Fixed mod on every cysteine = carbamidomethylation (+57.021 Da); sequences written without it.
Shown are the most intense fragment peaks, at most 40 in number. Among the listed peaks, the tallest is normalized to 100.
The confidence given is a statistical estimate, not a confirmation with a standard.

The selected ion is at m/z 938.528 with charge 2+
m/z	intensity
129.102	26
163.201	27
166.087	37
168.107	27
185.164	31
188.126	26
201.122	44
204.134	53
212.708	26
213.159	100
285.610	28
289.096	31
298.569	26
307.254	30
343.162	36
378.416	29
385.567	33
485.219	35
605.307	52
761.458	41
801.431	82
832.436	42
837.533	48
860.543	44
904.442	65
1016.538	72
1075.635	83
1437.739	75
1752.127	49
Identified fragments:
* 204.13 = y2 +GK
* 605.31 = y5 +CQI
* 801.43 = y7 +PV
* 1016.54 = y9 +SQ
* 1437.74 = y14
* 832.44 = y16 2+ +IL
* 213.16 = b2 +LV
* 761.46 = b8
* 860.54 = b9 +V
* 1075.64 = b11 +SQ
* 129.10 = y1-H2O
* 185.16 = a2
* 289.10 = int(CQ)
* 485.22 = int(QPVC)
Match: LVILGAGHVSQPVCQIGK (0.90)
Modified residues: only the fixed ones | Molecular formula: C83H142N24O23S | Backbone bonds with an ion: 7 of 17 | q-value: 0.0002 | Protein: Xanthine dehydrogenase accessory factor (ANACAC_03750, B0MJD8) | Position in protein: 70-87 | Protein's organism: Anaerostipes caccae | Neutral mass: 1875.041 Da | Stretches of unproven order: L1-V2, G5-H8, S10-Q11, P12-V13, C14-I16, G17-K18

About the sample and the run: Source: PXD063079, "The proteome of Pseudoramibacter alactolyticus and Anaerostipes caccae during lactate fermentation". The study's record names Anaerostipes caccae and Pseudoramibacter alactolyticus. Mid-exponential cell pellets lysed by bead beating in deoxycholate/B-PER, TCA precipitation, reduction/alkylation, trypsin digestion, C18 tip cleanup; label-free nanoLC-MS/MS on Q Exactive, C18, positive mode, Top10 DDA. Conditions of this sample: material: cells; time: mid-exponential phase. The sample was digested using trypsin. Fragment spectra were generated by HCD and measured on Q Exactive.